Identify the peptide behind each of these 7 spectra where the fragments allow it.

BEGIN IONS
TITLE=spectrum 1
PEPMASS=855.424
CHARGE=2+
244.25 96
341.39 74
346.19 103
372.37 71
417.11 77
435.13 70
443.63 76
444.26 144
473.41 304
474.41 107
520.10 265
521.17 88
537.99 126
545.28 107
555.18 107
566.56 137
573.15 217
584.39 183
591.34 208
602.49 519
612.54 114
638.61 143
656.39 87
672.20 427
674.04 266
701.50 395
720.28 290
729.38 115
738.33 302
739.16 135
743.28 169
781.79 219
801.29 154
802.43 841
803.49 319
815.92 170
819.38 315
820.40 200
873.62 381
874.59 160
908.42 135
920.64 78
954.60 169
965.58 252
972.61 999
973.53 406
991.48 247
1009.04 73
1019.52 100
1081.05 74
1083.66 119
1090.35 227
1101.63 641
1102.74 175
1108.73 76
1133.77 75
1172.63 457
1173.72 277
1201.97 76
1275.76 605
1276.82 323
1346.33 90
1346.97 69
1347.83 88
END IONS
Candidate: FSEACAEVATVETKPK (almost certain)
Elemental formula: C74H120N18O26S; Theoretical neutral mass: 1708.8342 Da; Matched intensity: 72%; From protein: Translation initiation factor IF-3 (infC, P55872); Taxon: Bacillus subtilis
Peak annotations: 244.25 y2, 372.37 y3, 473.41 y4, 602.49 y5, 701.50 y6, 802.43 y7, 873.62 y8, 972.61 y9, 1101.63 y10, 1172.63 y11, 1275.76 y12, 638.61 y12++, 674.04 y13++, 435.13 b4, 738.33 b7, 908.42 b9, 1108.73 b11, 584.39 y5-H2O, 954.60 y9-H2O, 1083.66 y10-H2O, 346.19 b3-H2O, 417.11 b4-H2O, 591.34 b6-H2O, 720.28 b7-H2O, 819.38 b8-H2O, 991.48 b10-H2O, 474.41 y4 iso1, 739.16 b7 iso1, 803.49 y7 iso1, 820.40 b8-H2O iso1, 874.59 y8 iso1, 973.53 y9 iso1, 1102.74 y10 iso1, 1173.72 y11 iso1, 1276.82 y12 iso1

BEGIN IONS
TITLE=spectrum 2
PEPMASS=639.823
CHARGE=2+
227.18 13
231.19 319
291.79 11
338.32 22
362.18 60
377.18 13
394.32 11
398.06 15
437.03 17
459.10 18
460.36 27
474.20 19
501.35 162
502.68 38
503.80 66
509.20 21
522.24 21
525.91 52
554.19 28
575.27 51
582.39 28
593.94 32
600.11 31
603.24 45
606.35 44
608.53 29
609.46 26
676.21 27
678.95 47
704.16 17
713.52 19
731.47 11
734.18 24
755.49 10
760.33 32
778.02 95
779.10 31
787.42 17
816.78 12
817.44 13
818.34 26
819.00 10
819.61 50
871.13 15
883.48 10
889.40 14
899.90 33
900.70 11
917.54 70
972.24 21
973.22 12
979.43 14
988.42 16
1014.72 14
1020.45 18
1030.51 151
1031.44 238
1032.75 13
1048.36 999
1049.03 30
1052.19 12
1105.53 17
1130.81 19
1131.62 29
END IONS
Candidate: ILYANTQLMPD (almost certain)
Elemental formula: C57H91N13O18S; Theoretical neutral mass: 1277.6326 Da; Matched intensity: 56%; From protein: DNA integrity scanning protein DisA (disA, P37573); Taxon: Bacillus subtilis
Peak annotations: 231.19 y2, 603.24 y5, 818.34 y7, 575.27 b5, 676.21 b6, 917.54 b8, 1048.36 b9, 1030.51 b9-H2O, 1031.44 b9-NH3

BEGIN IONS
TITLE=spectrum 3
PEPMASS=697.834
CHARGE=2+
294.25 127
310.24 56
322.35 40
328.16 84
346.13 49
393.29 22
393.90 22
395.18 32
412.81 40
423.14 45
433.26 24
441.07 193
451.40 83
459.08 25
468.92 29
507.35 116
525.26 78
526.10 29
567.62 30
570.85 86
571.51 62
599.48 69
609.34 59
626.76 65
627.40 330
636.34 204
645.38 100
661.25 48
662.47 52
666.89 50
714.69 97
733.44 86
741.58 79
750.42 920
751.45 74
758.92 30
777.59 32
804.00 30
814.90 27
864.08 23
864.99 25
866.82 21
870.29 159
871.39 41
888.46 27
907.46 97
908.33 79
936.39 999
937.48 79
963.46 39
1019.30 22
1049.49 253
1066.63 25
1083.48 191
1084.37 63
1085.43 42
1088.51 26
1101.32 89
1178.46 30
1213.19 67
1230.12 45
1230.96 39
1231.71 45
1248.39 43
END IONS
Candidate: ESELWNQ[+0.9840]NVFK (almost certain)
Elemental formula: C63H91N15O21; Theoretical neutral mass: 1393.6514 Da; Matched intensity: 67%; From protein: Type II restriction enzyme BsuMI component YdiS (ydiS, O34885); Taxon: Bacillus subtilis
Peak annotations: 294.25 y2, 393.29 y3, 507.35 y4, 636.34 y5, 750.42 y6, 936.39 y7, 1049.49 y8, 1178.46 y9, 346.13 b3, 459.08 b4, 645.38 b5, 888.46 b7, 1101.32 b9, 733.44 y6-NH3, 328.16 b3-H2O, 441.07 b4-H2O, 627.40 b5-H2O, 870.29 b7-H2O, 1083.48 b9-H2O, 751.45 y6 iso1, 937.48 y7 iso1

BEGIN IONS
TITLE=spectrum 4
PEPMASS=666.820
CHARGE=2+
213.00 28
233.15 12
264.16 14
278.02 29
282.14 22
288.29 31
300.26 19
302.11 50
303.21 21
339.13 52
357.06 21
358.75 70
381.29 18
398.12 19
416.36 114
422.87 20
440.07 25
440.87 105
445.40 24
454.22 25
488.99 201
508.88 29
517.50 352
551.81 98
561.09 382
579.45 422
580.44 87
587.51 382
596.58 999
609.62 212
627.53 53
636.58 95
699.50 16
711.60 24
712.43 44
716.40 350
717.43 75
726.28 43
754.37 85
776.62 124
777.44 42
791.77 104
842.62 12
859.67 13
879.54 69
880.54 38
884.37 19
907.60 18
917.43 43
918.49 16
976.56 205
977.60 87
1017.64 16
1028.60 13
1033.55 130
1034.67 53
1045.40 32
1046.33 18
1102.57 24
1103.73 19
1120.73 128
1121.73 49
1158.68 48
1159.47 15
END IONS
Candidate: [+26.0157]-DASGPYHYQLR (more likely than not)
Peak annotations: 288.29 y2, 416.36 y3, 579.45 y4, 716.40 y5, 358.75 y5++, 879.54 y6, 976.56 y7, 488.99 y7++, 1033.55 y8, 517.50 y8++, 1120.73 y9, 561.09 y9++, 596.58 y10++, 357.06 b4, 454.22 b5, 754.37 b7, 917.43 b8, 1045.40 b9, 1158.68 b10, 1102.57 y9-H2O, 551.81 y9-H2O++, 587.51 y10-H2O++, 282.14 b3-H2O, 339.13 b4-H2O, 580.44 y4 iso1, 717.43 y5 iso1, 880.54 y6 iso1, 918.49 b8 iso1, 977.60 y7 iso1, 1034.67 y8 iso1, 1046.33 b9 iso1, 1103.73 y9-H2O iso1, 1121.73 y9 iso1

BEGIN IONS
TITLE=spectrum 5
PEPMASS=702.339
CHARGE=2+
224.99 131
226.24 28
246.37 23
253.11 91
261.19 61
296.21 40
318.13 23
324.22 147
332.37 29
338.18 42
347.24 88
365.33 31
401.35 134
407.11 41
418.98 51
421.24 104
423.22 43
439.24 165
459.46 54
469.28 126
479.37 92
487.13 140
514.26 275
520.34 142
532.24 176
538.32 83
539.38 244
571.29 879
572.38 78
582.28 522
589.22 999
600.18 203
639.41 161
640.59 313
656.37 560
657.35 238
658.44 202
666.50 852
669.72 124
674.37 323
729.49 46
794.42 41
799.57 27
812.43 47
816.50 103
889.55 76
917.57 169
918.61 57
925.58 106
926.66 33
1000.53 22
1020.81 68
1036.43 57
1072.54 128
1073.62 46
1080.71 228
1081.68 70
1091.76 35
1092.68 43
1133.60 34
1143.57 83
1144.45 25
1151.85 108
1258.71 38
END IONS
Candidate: [+27.9949]-SHAYTSHLFANK (more likely than not)
Peak annotations: 261.19 y2, 332.37 y3, 479.37 y4, 729.49 y6, 365.33 y6++, 816.50 y7, 917.57 y8, 1080.71 y9, 1151.85 y10, 253.11 b2, 324.22 b3, 487.13 b4, 338.18 b6++, 812.43 b7, 925.58 b8, 1072.54 b9, 1143.57 b10, 799.57 y7-NH3, 1133.60 y10-H2O, 469.28 b4-H2O, 794.42 b7-H2O, 296.21 a3, 918.61 y8 iso1, 926.66 b8 iso1, 1073.62 b9 iso1, 1081.68 y9 iso1, 1144.45 b10 iso1

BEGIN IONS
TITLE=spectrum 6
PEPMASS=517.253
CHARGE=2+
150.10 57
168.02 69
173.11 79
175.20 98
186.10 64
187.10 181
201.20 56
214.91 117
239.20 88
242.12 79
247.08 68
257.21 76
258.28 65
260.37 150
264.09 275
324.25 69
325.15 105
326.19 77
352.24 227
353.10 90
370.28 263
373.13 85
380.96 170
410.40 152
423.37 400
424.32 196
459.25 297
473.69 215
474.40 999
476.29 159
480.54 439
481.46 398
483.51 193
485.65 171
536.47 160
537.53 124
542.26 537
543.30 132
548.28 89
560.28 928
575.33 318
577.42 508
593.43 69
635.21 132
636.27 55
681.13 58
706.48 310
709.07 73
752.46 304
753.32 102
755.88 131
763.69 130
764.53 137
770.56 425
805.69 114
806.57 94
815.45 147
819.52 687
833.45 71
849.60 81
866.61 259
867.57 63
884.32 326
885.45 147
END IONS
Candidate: SLGSNTPINM (almost certain)
Elemental formula: C42H72N12O16S; Theoretical neutral mass: 1032.4910 Da; Matched intensity: 36%; From protein: Small ribosomal subunit protein uS5 (rpsE, P21467); Taxon: Bacillus subtilis
Peak annotations: 150.10 y1, 264.09 y2, 474.40 y4, 575.33 y5, 833.45 y8, 201.20 b2, 459.25 b5, 560.28 b6, 770.56 b8, 247.08 y2-NH3, 815.45 y8-H2O, 542.26 b6-H2O, 752.46 b8-H2O, 173.11 a2, 753.32 b8-H2O iso1

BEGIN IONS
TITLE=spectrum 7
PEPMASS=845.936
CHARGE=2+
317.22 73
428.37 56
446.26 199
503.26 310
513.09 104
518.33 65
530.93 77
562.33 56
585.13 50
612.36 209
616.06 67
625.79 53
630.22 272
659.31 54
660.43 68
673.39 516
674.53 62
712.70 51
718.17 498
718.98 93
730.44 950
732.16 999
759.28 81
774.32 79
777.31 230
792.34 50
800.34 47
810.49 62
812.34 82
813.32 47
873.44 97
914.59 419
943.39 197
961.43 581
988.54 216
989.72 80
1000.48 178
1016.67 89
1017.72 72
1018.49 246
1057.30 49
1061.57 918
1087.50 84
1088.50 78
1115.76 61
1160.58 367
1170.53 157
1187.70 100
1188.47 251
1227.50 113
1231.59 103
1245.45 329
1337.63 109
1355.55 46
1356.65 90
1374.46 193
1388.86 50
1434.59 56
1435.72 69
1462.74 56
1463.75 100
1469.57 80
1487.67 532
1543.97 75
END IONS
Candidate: N[+0.9840]DQTAVFALGGLGEIGK (highly likely)
Elemental formula: C74H119N19O26; Theoretical neutral mass: 1689.8574 Da; Matched intensity: 64%; From protein: Ribonuclease J1 (rnjA, Q45493); Taxon: Bacillus subtilis
Peak annotations: 317.22 y3, 446.26 y4, 503.26 y5, 673.39 y7, 730.44 y8, 914.59 y10, 1061.57 y11, 1160.58 y12, 1231.59 y13, 630.22 b6, 777.31 b7, 961.43 b9, 1018.49 b10, 1188.47 b12, 1245.45 b13, 1487.67 b15, 428.37 y4-H2O, 513.09 b5-H2O, 612.36 b6-H2O, 759.28 b7-H2O, 943.39 b9-H2O, 1000.48 b10-H2O, 1170.53 b12-H2O, 1227.50 b13-H2O, 1356.65 b14-H2O, 674.53 y7 iso1

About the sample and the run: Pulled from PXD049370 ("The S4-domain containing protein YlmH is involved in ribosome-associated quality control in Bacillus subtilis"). Species of origin: Bacillus subtilis subsp. subtilis str. 168. Peptides were produced with trypsin as the protease. Recorded on Q Exactive Plus. The fragment scans are low resolution (about ±0.5 m/z).